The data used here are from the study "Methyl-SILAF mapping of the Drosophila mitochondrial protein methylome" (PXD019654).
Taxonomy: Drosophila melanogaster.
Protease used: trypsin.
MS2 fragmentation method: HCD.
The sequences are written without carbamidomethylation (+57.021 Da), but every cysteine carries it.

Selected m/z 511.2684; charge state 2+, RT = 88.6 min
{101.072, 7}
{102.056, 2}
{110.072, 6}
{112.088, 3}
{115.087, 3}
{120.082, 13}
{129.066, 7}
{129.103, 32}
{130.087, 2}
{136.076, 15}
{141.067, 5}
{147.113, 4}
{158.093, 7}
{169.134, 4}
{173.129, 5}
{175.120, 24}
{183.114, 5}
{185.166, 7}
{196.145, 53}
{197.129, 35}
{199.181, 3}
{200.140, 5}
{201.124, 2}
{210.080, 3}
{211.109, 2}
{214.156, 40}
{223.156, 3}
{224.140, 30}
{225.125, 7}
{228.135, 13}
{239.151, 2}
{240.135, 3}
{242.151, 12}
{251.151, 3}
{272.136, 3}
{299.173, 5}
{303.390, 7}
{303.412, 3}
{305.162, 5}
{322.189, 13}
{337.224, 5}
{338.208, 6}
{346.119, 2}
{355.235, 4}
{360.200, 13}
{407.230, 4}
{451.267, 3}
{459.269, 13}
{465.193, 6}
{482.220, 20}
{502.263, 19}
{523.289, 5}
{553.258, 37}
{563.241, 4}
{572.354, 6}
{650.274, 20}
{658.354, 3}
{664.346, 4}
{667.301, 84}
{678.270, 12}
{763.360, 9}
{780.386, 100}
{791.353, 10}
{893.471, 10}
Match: QLLNACFR, 99%
PTMs: only the fixed ones
Monoisotopic mass: 1020.5175 Da
Error: +4.7 ppm
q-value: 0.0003
Source protein: Leucine-rich PPR motif-containing protein, mitochondrial (bsf, Q9VJ86)
Position in protein: 680-687
Neutral mass: 1020.522 Da
Fragment ions: 175.120 is y1, 322.189 is y2, 482.220 is y3, 553.258 is y4, 667.301 is y5, 780.386 is y6, 893.471 is y7, 242.151 is b2, 355.235 is b3, 158.093 is y1-NH3, 305.162 is y2-NH3, 465.193 is y3-NH3, 650.274 is y5-NH3, 763.360 is y6-NH3, 224.140 is b2-H2O, 225.125 is b2-NH3, 337.224 is b3-H2O, 338.208 is b3-NH3, 451.267 is b4-H2O, 523.289 is b5-NH3, 101.072 is a1, 214.156 is a2, 502.263 is prec-H2O++, 200.140 is internal LN-CO, 228.135 is internal LN, 299.173 is internal LNA, 346.119 is internal NAC, 112.088 is immonium R-NH3, 120.082 is immonium F